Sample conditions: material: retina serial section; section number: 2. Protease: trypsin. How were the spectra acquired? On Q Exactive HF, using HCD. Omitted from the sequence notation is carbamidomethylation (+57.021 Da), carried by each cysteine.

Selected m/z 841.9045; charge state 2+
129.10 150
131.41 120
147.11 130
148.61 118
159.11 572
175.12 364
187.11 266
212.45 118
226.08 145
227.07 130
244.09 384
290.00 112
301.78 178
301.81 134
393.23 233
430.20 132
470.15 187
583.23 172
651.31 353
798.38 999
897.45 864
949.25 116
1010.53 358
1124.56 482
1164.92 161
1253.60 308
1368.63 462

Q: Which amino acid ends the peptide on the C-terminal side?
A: Arginine, R.

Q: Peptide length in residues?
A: 14 residues in total.

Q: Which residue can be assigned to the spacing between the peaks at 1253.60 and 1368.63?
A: The difference is 115.03, which corresponds to aspartate (D), residue mass 115.03.

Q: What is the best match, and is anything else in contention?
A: SVQDENLVFEEFAR
Confidence: confident

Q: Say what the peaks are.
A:
ion	m/z
a2	159.11
y1	175.12
b2	187.11
internal QD	244.09
y3	393.23
b4	430.20
y5	651.31
y6	798.38
y7	897.45
y8	1010.53
y9	1124.56
y10	1253.60
y11	1368.63

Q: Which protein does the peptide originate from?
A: S-arrestin (Sag, P20443, Mus musculus), residues 368 to 381.

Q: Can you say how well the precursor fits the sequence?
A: Since the calculated m/z is 841.9047, the error works out to -0.2 ppm.